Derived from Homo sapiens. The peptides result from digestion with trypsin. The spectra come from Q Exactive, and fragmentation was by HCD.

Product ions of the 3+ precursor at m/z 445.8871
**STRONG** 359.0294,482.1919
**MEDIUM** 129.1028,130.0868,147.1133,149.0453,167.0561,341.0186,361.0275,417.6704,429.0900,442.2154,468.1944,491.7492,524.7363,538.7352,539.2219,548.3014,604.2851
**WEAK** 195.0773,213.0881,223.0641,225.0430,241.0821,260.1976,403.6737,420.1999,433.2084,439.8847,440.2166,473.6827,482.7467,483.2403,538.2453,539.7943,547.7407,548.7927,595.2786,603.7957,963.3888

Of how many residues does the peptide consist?
The peptide is 11 residues long.

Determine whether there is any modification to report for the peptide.
No.

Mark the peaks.
y1 at 147.1133, y2 at 260.1976, b7^2 at 417.6704, b8^2 at 482.1919, b9^2 at 538.7352, b10^2 at 595.2786, y1-18 at 129.1028, y1-17 at 130.0868, b8-17^2 at 473.6827, precursor-18^3 at 439.8847, precursor-17^3 at 440.2166

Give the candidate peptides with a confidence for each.
ENDSMKEELLK, probability 0.95

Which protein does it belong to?
Microtubule cross-linking factor 2 (MTCL2, O94964), residues 408 to 418.

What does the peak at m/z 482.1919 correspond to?
m/z 482.1919 corresponds to b8^2, i.e. the first 8 residues (ENDSMKEE), charge 2+.

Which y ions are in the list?
y1 and y2.

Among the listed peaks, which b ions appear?
b7, b8, b9 and b10.